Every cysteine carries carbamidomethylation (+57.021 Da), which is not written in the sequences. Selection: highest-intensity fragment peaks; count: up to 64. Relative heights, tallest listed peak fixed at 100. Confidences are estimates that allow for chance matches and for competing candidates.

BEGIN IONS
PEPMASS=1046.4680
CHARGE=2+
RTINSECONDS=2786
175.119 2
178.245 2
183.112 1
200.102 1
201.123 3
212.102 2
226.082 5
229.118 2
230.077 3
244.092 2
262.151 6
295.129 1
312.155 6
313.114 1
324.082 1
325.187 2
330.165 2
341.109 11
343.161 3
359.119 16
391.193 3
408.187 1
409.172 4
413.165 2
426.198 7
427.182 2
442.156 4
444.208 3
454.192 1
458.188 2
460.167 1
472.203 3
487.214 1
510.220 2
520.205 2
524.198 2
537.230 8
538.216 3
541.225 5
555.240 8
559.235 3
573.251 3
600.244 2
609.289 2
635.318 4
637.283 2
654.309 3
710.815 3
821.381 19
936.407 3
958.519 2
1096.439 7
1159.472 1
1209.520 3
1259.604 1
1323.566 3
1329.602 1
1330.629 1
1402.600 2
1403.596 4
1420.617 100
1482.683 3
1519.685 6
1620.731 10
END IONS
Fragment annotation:
1420.617 y12
821.381 y7
359.119 b3
341.109 b3-H2O
1620.731 y14
555.240 b5-H2O
1096.439 y9
1519.685 y13
262.151 y2
312.155 int DIT-H2O
226.082 b2-H2O
1403.596 y12-NH3
635.318 y5
201.123 int TV
654.309 b6-H2O
444.208 a4
1323.566 y11
1209.520 y10
936.407 y8
343.161 int NDI
710.815 y12 2+
573.251 b5
472.203 b4
391.193 y3
230.077 int ND
212.102 int PN
175.119 y1
244.092 b2
330.165 int DIT
1402.600 y12-H2O
600.244 int PNICD
229.118 int DI
325.187 int PNI
183.112 int TV-H2O
454.192 b4-H2O
Likeliest peptide: ENDITVPNICDGEMLESR (99%)
Modified residues: only the fixed ones; Chemical formula: C84H138N24O34S2; Error: -1.6 ppm; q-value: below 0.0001; Measured neutral mass: 2090.921 Da; Order not shown by the fragments: E1-N2, G12-E13, M14-L15

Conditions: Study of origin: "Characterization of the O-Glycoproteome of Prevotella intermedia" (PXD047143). Species: Prevotella intermedia ATCC 25611 = DSM 20706. Experimental condition: strain: ATCC 25611. Digestion was done with trypsin. Measured on Orbitrap Fusion Lumos.